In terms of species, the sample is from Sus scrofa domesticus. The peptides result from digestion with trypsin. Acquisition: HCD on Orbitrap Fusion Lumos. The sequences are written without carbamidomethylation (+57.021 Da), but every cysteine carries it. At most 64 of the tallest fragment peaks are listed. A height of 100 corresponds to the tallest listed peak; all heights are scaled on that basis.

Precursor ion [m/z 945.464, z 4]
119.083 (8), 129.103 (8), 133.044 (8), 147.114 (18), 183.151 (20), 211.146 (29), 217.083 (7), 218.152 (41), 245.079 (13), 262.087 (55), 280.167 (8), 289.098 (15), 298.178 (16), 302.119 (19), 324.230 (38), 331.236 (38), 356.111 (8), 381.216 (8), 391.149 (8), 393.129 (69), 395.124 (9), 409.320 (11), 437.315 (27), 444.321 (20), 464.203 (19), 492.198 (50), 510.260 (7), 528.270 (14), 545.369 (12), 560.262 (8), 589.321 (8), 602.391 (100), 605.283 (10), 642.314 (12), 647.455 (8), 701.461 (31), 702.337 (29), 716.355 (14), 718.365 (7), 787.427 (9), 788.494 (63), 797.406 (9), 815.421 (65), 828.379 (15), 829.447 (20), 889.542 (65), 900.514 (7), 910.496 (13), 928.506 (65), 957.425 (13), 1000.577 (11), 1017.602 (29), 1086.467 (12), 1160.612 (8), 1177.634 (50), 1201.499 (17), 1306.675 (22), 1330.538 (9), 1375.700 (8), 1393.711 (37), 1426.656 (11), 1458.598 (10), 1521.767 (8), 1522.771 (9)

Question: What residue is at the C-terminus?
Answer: The residue is lysine (K).

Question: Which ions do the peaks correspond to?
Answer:
147.114,y1 +K
218.152,y2 +A
331.236,y3 +L
444.321,y4 +L
545.369,y5 +T
602.391,y6 +G
701.461,y7 +V
788.494,y8 +S
889.542,y9 +T
1017.602,y10 +Q
1177.634,y11 +C
589.321,y11++
1306.675,y12 +E
1393.711,y13 +S
1521.767,y14 +Q
262.087,b2 +TC
393.129,b3 +M
492.198,b4 +V
702.337,b6 +PL
815.421,b7 +L
928.506,b8 +L
129.103,y1-H2O
1000.577,y10-NH3
1160.612,y11-NH3
1375.700,y13-H2O
797.406,b7-H2O
910.496,b8-H2O
464.203,a4
787.427,a7
900.514,a8
183.151,int. PL-CO
211.146,int. PL
217.083,int. SE
245.079,int. ED
280.167,int. PLS-H2O
289.098,int. CQ
298.178,int. PLS
324.230,int. PLL
391.149,int. CMV
437.315,int. PLLL
528.270,int. PLSTE
642.314,int. PLSTEN
647.455,int. PLLLPL
133.044,Imm-C(cam)
1522.771,y14 13C

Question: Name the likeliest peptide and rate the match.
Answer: TCMVPLLLPLSTENGEEEDEQSECQTSVGTLLAK (90%)

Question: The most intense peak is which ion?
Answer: m/z: 602.391 | Ion: y6 | Description: the last 6 residues (GTLLAK), charge 1+

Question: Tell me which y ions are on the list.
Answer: y1, y2, y3, y4, y5, y6, y7, y8, y9, y10, y11, y12, y13 and y14.

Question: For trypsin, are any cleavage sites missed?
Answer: It has none.

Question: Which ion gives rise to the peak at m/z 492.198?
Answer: It is b4 at m/z 492.198: the first 4 residues (TCMV), charge 1+.